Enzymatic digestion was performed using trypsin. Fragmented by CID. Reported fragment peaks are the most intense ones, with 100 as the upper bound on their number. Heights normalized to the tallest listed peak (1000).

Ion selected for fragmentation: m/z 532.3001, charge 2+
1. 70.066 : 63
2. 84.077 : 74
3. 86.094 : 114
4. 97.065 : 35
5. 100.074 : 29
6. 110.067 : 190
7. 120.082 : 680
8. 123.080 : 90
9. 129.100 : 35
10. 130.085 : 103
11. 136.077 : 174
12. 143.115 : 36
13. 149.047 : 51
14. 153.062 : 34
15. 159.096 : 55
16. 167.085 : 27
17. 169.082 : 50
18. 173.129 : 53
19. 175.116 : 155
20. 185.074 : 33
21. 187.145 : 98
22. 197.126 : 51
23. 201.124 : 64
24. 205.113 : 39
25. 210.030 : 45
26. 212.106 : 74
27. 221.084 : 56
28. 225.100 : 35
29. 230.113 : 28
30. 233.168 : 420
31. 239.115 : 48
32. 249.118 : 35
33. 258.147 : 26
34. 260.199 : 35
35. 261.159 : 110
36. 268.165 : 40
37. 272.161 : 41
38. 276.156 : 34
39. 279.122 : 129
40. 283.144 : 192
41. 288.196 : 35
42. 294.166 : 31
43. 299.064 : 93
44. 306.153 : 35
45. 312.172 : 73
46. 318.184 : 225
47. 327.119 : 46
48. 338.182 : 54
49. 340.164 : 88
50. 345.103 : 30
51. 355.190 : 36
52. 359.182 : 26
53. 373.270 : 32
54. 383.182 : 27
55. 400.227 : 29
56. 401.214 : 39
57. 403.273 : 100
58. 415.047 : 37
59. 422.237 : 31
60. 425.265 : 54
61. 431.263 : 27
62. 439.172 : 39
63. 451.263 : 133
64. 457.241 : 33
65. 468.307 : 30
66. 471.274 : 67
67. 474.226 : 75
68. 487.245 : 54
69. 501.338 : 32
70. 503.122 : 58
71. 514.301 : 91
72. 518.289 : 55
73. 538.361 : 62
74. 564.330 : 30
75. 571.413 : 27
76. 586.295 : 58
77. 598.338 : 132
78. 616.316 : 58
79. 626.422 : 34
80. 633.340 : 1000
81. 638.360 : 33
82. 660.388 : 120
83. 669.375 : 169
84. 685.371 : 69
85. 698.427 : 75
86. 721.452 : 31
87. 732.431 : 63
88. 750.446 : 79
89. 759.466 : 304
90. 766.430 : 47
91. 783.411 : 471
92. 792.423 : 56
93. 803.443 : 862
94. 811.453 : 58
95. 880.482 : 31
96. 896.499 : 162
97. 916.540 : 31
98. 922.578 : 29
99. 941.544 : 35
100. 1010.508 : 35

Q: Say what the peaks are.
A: 633.34 [y5], 803.44 [y7], 120.08 [immonium F], 233.17 [a2], 318.18 [b3], 86.09 [immonium L/I], 261.16 [b2], 130.09 [y1-NH3], 403.27 [a4], 340.16 [int PNQ], 70.07 [immonium P], 616.32 [y5-NH3], 268.17 [int GIP], 422.24 [y3], 916.54 [y8], 431.26 [b4]

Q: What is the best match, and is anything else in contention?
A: FIGIPNQFK, 0.95